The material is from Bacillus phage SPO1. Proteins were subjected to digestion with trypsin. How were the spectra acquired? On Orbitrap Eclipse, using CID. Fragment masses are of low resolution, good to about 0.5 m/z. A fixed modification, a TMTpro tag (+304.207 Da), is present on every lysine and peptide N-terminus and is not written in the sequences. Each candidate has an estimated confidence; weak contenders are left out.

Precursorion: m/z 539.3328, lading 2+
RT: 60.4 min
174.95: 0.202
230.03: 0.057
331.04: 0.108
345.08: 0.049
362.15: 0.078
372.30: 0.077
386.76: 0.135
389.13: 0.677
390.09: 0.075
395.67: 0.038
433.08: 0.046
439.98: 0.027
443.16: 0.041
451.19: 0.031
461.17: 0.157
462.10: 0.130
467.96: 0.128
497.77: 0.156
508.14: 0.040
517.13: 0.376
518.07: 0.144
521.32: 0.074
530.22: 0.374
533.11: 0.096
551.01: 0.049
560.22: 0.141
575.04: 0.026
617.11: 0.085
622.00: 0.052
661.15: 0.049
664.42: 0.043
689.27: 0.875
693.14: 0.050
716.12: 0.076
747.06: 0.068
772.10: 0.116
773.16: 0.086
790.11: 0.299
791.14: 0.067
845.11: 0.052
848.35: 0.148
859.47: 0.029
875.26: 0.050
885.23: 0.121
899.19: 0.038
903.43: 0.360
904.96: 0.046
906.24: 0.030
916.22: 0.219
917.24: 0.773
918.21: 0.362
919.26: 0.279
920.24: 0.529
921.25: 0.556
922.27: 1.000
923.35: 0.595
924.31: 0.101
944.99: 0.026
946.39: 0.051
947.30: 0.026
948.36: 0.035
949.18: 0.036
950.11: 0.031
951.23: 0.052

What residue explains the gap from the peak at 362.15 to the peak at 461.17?
The peaks are 99.02 apart, matching valine (V) with residue mass 99.07.

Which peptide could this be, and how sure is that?
GVVETLR
Estimated probability: 99%

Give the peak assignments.
y1 (174.95), b1 (362.15), y3 (389.13), y3 M+1 (390.09), b2-H2O (443.16), b2 (461.17), parent-H2O²⁺ (530.22), b3 (560.22), y5 (617.11), b4 (689.27), b6 (903.43)